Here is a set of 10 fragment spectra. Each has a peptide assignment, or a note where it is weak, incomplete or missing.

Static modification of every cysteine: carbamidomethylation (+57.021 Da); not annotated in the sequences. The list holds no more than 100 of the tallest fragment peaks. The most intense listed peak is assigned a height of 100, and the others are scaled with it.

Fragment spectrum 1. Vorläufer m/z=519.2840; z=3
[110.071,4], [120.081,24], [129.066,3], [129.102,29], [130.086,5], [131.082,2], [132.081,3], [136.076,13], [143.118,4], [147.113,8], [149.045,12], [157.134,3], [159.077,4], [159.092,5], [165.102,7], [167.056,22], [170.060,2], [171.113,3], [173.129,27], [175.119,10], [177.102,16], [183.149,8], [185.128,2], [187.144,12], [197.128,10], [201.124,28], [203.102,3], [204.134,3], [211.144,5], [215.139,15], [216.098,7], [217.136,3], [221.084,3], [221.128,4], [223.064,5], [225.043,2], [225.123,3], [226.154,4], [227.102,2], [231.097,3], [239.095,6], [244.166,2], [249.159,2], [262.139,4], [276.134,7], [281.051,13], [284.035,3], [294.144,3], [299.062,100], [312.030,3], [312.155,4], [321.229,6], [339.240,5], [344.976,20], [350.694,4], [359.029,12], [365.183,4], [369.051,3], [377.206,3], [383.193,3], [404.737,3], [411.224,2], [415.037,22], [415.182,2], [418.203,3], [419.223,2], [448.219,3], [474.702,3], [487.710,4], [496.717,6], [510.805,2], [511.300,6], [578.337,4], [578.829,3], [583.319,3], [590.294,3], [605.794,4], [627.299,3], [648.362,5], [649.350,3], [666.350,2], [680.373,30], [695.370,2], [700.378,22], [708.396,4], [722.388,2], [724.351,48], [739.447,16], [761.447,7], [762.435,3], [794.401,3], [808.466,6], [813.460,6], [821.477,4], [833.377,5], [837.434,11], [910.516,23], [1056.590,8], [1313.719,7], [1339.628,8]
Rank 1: EISAVTFKPPQGGPK
Probability correct: 90%
Bonds covered: 7 of 14 | Neutral mass: 1554.830 Da | Order taken from the database: E1-I2, S3-V5, T6-F7, P10-G13
Explained peaks:
- y7, 680.373
- y1-18, 129.102
- imm. F, 120.081
- a2, 215.139
- y1, 147.113
- y10, 1056.590
- y13, 1313.719
- y8, 808.466
- y13-18^2, 648.362
- y1-17, 130.086
- b3-18, 312.155
- y2-18, 226.154
- y6, 583.319
- b2-18, 225.123
- b4-18, 383.193
- y8^2, 404.737
- y2, 244.166

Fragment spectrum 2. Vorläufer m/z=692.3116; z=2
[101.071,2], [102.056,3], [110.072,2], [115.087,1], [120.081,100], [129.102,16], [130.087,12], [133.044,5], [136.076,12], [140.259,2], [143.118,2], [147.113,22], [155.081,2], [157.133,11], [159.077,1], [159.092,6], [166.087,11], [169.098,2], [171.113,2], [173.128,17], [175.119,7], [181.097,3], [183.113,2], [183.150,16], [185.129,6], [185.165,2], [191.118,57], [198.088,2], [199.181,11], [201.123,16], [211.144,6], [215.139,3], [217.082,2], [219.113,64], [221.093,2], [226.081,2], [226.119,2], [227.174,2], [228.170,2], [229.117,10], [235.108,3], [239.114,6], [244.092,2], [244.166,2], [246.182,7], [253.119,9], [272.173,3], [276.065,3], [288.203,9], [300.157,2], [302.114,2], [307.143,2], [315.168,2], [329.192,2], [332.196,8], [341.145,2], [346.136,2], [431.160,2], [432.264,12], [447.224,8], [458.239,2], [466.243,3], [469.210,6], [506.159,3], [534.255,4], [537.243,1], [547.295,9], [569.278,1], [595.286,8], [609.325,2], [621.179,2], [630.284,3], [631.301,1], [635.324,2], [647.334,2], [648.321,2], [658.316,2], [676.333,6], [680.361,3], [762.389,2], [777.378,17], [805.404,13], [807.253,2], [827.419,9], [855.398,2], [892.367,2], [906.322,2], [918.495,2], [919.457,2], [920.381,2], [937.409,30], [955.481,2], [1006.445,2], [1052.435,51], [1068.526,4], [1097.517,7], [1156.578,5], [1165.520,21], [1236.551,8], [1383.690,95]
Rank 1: FALDCTEDWVK
Probability correct: 90%
Bonds covered: 10 of 10 | Neutral mass: 1382.609 Da | Order taken from the database: none
Explained peaks:
- imm. F, 120.081
- b2, 219.113
- a2, 191.118
- y8, 1052.435
- y7, 937.409
- y1, 147.113
- y9, 1165.520
- y6, 777.378
- int LD-28, 201.123
- y1-18, 129.102
- y1-17, 130.087
- y3, 432.264
- int AL-28, 157.133
- int LD, 229.117
- y4, 547.295
- b4, 447.224
- y10, 1236.551
- b3, 332.196
- y2, 246.182
- y7^2, 469.210
- imm. W, 159.092
- int AL, 185.129
- y5, 676.333
- imm. C(cam), 133.044
- imm. E, 102.056
- int DCTE, 506.159
- int DC, 276.065
- int DW, 302.114
- int ALD, 300.157
- y7-17, 920.381
- y5-18, 658.316
- y2-18, 228.170
- int EDW, 431.160

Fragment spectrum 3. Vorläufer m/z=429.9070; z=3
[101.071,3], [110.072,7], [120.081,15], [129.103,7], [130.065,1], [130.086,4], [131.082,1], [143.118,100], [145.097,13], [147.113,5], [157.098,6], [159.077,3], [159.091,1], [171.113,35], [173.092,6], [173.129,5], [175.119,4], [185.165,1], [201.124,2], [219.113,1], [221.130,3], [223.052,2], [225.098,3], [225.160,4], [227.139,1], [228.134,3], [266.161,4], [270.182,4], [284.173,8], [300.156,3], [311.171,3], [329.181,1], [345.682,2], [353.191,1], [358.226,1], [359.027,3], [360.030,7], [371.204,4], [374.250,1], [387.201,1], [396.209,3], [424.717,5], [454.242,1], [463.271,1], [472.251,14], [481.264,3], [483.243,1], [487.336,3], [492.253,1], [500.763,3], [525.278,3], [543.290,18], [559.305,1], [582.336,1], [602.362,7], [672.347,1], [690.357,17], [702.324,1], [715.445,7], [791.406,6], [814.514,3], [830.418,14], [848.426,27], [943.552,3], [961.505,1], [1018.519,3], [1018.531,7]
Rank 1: GLVGLGTFATSHK
Probability correct: 99%
Bonds covered: 11 of 12 | Neutral mass: 1286.699 Da | Order taken from the database: G1-L2
Explained peaks:
- a2, 143.118
- b2, 171.113
- y8, 848.426
- y5, 543.290
- y6, 690.357
- imm. F, 120.081
- y4, 472.251
- y8-18, 830.418
- int AT-28, 145.097
- y2, 284.173
- y1-18, 129.103
- imm. H, 110.072
- y10, 1018.531
- y7, 791.406
- int AT, 173.092
- int VG, 157.098
- y1, 147.113
- y8^2, 424.717
- b3, 270.182
- y2-18, 266.161
- y3, 371.204
- y1-17, 130.086
- int SH, 225.098
- y10-18^2, 500.763
- int GLG, 228.134
- int GT, 159.077
- y5-18, 525.278
- y9^2, 481.264
- y7^2, 396.209
- y6^2, 345.682
- y6-18, 672.347
- y7-18^2, 387.201
- int GT-28, 131.082
- int FA, 219.113
- y11^2, 559.305
- y4-18, 454.242
- y3-18, 353.191
- y9, 961.505
- int GLGT, 329.181

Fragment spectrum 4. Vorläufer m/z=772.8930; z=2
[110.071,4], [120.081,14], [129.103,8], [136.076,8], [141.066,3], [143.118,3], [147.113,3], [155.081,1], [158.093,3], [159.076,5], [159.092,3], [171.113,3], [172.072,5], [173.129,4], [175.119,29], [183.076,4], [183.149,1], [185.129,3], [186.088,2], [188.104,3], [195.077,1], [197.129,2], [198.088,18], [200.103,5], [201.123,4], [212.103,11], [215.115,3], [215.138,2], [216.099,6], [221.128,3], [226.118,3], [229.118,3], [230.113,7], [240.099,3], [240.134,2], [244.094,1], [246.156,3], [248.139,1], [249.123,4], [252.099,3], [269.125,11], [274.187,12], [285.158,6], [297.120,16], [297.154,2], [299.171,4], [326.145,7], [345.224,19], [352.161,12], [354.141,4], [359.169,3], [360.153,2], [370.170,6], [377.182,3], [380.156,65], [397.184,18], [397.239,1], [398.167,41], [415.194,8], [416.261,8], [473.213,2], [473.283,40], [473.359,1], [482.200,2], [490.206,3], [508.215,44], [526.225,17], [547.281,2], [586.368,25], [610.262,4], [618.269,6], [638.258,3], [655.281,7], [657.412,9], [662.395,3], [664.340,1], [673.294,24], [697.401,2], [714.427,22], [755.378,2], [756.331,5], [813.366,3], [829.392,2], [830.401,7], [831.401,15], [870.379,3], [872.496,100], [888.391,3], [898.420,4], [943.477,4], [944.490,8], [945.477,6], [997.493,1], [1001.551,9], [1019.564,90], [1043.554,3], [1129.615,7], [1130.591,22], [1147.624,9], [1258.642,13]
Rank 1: [Gln->pyro-Glu]-QAGGTQFTGGALGAAVR
Probability correct: 99%
Bonds covered: 14 of 16 | Neutral mass: 1543.771 Da | Order taken from the database: Q1-A2, T8-G9
Explained peaks:
- y10, 872.496
- y11, 1019.564
- b5-18, 380.156
- b6-18, 508.215
- b5, 398.167
- y5, 473.283
- y1, 175.119
- y6, 586.368
- b7, 673.294
- y12-17, 1130.591
- y8, 714.427
- y3, 345.224
- int GGT-18, 198.088
- b6, 526.225
- b4, 297.120
- imm. F, 120.081
- y2, 274.187
- a3, 212.103
- a4, 269.125
- y12, 1147.624
- y11-18, 1001.551
- y4, 416.261
- b7-18, 655.281
- int TQ, 230.113
- y12-18, 1129.615
- int GGT, 216.099
- a5, 370.170
- b8-18, 756.331
- int GAA, 200.103
- int GT, 159.076
- int GGAL, 299.171
- int FT, 249.123
- b2, 183.076
- int LG-28, 143.118
- int GT-18, 141.066
- int TQF, 377.182
- b10-18, 870.379
- int TQF-18, 359.169
- y1-17, 158.093
- b3, 240.099
- int FT-28, 221.128
- b10, 888.391
- int AL, 185.129
- int LG, 171.113
- int AGG, 186.088
- y8-17, 697.401
- a2, 155.081

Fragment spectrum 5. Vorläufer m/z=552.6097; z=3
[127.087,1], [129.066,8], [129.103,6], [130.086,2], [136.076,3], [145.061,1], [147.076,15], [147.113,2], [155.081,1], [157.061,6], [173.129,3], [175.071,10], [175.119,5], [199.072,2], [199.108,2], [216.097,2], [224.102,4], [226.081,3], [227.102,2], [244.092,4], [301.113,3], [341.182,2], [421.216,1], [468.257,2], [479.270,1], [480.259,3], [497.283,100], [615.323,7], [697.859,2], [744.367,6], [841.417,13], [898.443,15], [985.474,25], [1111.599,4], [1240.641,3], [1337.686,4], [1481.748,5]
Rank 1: SSSGPEFVRPDPPQR
Probability correct: 99%
Bonds covered: 7 of 14 | Neutral mass: 1654.807 Da | Order taken from the database: F7-D11, P12-Q14
Explained peaks:
- y4, 497.283
- a2, 147.076
- b2, 175.071
- b2-18, 157.061
- y1, 175.119
- y13, 1481.748
- y9, 1111.599
- b3-18, 244.092
- y11, 1337.686
- y4-17, 480.259
- y10, 1240.641
- b4-18, 301.113
- int PE-28, 199.108
- int VRPD, 468.257
- int PE, 227.102
- y12^2, 697.859
- int GP, 155.081
- y4-18, 479.270
- int GP-28, 127.087
- int SG, 145.061

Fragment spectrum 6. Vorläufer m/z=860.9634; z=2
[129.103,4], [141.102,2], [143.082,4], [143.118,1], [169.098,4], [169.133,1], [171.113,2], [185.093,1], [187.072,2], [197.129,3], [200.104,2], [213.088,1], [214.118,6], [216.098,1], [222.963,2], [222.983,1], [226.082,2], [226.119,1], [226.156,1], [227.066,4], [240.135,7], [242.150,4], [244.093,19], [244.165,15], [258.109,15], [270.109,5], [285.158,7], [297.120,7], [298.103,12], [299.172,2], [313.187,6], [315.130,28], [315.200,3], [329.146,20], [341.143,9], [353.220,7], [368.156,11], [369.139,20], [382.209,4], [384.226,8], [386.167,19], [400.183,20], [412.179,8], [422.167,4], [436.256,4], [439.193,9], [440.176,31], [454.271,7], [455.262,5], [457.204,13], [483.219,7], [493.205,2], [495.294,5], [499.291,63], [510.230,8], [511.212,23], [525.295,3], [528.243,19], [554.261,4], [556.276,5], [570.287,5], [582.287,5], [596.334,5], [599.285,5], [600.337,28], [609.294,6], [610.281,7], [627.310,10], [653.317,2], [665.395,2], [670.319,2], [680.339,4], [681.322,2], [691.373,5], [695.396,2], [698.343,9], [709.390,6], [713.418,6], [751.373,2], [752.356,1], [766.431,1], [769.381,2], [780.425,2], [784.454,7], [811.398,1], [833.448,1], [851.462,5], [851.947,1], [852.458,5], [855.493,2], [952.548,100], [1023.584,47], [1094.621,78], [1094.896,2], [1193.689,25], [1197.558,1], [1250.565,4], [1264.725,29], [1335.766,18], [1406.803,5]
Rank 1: QDAAAAVAAPAAITPSAPK
Probability correct: 99%
Bonds covered: 15 of 18 | Neutral mass: 1719.912 Da | Order taken from the database: Q1-D2, P15-S16, P18-K19
Explained peaks:
- y10, 952.548
- y12, 1094.621
- y5, 499.291
- y11, 1023.584
- b5-17, 440.176
- y14, 1264.725
- b3, 315.130
- y6, 600.337
- y13, 1193.689
- b6-17, 511.212
- int DAAA, 329.146
- b4-17, 369.139
- b6, 528.243
- b4, 386.167
- b2, 244.093
- y15, 1335.766
- int DAA, 258.109
- y2, 244.165
- b5, 457.204
- b3-17, 298.103
- b4-18, 368.156
- b7, 627.310
- b5-18, 439.193
- b8, 698.343
- y4-18, 384.226
- b6-18, 510.230
- int AAAA, 285.158
- y8, 784.454
- b3-18, 297.120
- int PAAI, 353.220
- b7-17, 610.281
- int AAP, 240.135
- b7-18, 609.294
- int AAA, 214.118
- int AAAV, 313.187
- y7, 713.418
- precursor-17^2, 852.458
- y16, 1406.803
- b8-18, 680.339
- int AP, 169.098
- int AAV, 242.150
- b2-17, 227.066
- int AA, 143.082
- y1-18, 129.103
- y3, 315.200
- int DA, 187.072
- int AV, 171.113
- b2-18, 226.082
- b8-17, 681.322
- y9, 855.493
- b9, 769.381
- b9-18, 751.373
- int AP-28, 141.102
- y2-18, 226.156
- b9-17, 752.356
- int PS, 185.093
- int AV-28, 143.118
- a2, 216.098

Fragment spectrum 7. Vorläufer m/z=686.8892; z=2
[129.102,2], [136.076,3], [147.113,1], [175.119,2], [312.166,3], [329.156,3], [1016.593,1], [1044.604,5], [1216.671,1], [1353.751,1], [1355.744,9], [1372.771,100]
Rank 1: RGDIIGIVGYPGR
Probability correct: 90%
Bonds covered: 4 of 12 | Neutral mass: 1371.764 Da | Order taken from the database: G2-D3, I4-Y10, P11-G12
Explained peaks:
- precursor, 1372.771
- b10, 1044.604
- b3, 329.156
- y3-17, 312.166
- imm. Y, 136.076
- y1, 175.119
- a10, 1016.593
- y12, 1216.671

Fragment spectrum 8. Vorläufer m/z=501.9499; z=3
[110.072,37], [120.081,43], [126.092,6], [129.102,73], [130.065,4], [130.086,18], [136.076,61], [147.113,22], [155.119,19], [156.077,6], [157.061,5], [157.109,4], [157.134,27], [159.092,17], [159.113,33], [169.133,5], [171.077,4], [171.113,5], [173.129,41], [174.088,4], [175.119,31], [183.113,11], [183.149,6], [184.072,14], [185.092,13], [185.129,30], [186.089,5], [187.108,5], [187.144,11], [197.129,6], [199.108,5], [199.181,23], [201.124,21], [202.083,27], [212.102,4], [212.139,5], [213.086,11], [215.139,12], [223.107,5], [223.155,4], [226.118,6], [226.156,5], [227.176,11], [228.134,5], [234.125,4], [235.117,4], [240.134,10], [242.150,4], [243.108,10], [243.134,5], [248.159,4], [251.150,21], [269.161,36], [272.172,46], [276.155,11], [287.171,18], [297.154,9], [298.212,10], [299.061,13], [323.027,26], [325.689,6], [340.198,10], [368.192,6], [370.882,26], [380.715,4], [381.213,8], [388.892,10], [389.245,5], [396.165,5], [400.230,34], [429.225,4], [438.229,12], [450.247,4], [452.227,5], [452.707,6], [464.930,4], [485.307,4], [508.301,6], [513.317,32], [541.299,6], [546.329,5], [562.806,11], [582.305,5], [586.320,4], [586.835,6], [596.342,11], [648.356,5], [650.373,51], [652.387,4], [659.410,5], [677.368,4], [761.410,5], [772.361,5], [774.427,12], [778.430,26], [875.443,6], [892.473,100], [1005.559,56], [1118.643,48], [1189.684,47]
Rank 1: GGSLALINQHIQPR
Probability correct: 99%
Bonds covered: 11 of 13 | Neutral mass: 1502.828 Da | Order taken from the database: G1-S3
Explained peaks:
- y7, 892.473
- y8, 1005.559
- y5, 650.373
- y9, 1118.643
- y10, 1189.684
- y2, 272.172
- imm. H, 110.072
- y3, 400.230
- y4, 513.317
- y1, 175.119
- b3, 202.083
- y6, 778.430
- b3-18, 184.072
- y7-17^2, 438.229
- int LAL, 298.212
- b4-18, 297.154
- y10-17^2, 586.835
- b5-18, 368.192
- y5^2, 325.689
- y7-17, 875.443
- y6-17, 761.410
- a3, 174.088
- y1-18, 157.109

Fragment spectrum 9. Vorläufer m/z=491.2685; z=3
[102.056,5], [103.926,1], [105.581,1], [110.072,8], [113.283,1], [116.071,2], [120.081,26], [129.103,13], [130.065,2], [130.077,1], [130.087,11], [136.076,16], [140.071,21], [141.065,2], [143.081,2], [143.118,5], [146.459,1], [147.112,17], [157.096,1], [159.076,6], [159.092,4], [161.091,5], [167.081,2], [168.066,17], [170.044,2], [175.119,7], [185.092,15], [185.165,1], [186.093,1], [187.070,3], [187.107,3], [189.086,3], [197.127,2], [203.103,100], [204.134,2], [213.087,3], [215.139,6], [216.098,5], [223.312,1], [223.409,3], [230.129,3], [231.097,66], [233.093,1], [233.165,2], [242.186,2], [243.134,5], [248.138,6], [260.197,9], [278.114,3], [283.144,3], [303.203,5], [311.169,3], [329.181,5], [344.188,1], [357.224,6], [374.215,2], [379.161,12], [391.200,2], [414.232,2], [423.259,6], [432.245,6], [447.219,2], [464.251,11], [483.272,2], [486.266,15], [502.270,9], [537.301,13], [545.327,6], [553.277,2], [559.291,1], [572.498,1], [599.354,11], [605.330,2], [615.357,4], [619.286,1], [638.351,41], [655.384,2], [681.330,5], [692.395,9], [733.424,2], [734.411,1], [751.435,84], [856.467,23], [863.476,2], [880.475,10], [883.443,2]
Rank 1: TSLHNQVFLEGVK
Probability correct: 90%
Bonds covered: 8 of 12 | Neutral mass: 1470.784 Da | Order taken from the database: T1-S2, L3-N5, G11-V12
Explained peaks:
- imm. F, 120.081
- y1, 147.112
- y1-18, 129.103
- y1-17, 130.087
- y6, 692.395
- imm. H, 110.072
- y5, 545.327
- y4, 432.245
- y3, 303.203
- a2, 161.091
- imm. E, 102.056
- b6, 681.330
- b2, 189.086
- b5, 553.277
- y4-18, 414.232

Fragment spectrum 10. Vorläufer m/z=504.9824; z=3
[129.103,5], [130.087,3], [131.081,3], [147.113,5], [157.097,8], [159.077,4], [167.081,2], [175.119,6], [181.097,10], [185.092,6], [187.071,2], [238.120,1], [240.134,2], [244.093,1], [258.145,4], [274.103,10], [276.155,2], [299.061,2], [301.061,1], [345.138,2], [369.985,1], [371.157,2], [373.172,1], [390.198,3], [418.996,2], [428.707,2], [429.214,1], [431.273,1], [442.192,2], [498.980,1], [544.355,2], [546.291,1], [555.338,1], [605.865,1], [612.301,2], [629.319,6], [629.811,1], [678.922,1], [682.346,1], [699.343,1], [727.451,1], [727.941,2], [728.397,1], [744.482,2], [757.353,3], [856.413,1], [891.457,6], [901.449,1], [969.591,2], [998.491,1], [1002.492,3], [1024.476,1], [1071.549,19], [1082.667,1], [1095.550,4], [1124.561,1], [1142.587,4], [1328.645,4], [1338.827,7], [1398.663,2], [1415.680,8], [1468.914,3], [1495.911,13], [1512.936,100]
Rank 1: YILPGVRAVLKQR
Probability correct: 70%
Neutral mass: 1511.925 Da
Explained peaks:
- precursor, 1512.936
- b12, 1338.827
- y1, 175.119
- b9, 969.591
- y4, 544.355
- b10, 1082.667
- precursor-18^3, 498.980
- y3, 431.273

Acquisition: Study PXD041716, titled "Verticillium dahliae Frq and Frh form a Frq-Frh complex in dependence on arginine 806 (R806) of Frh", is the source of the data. This sample is of Verticillium dahliae JR2 origin. The study tests whether the clock proteins Frq and Frh of the plant pathogenic fungus Verticillium dahliae form a complex, and whether this depends on arginine 806 of Frh. GFP pull-downs from strains expressing Frh-GFP or Frh(R806H)-GFP were compared with a wild-type control carrying free GFP, in three biological replicates. The proteins were cleaved with trypsin. For these measurements the instrument was Q Exactive HF. Processing: isotope clusters collapsed and converted to charge 1; other peaks left as measured.